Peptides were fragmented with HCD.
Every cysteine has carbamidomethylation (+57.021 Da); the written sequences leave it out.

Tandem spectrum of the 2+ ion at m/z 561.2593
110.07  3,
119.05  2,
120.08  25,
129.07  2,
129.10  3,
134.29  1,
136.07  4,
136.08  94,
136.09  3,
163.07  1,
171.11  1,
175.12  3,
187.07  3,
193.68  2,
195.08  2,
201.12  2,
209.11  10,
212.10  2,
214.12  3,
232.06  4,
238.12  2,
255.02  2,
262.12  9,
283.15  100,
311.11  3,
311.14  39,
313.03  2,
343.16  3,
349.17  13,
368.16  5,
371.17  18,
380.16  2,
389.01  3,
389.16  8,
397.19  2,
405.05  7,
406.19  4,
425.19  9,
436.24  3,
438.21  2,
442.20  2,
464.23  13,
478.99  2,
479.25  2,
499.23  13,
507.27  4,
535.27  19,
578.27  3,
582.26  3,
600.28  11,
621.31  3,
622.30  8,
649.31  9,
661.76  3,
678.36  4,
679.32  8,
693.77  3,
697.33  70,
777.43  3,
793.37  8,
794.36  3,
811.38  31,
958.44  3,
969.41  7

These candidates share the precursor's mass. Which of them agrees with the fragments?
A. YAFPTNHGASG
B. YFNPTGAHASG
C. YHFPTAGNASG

Best fit: B
Count the b and y ions that match: 2 for A, 12 for B and 2 for C.

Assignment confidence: confident, 99%
Fragment ions: 163.07 = y2 | 371.17 = y4 | 442.20 = y5 | 499.23 = y6 | 600.28 = y7 | 697.33 = y8 | 349.17 = y8^2 | 811.38 = y9 | 406.19 = y9^2 | 958.44 = y10 | 311.14 = b2 | 425.19 = b3 | 582.26 = y7-H2O | 679.32 = y8-H2O | 793.37 = y9-H2O | 794.36 = y9-NH3 | 283.15 = a2 | 397.19 = a3 | 129.07 = int. GA | 209.11 = int. AH | 212.10 = int. NP | 262.12 = int. FN | 535.27 = int. PTGAHA | 110.07 = Imm-H | 120.08 = Imm-F | 136.08 = Imm-Y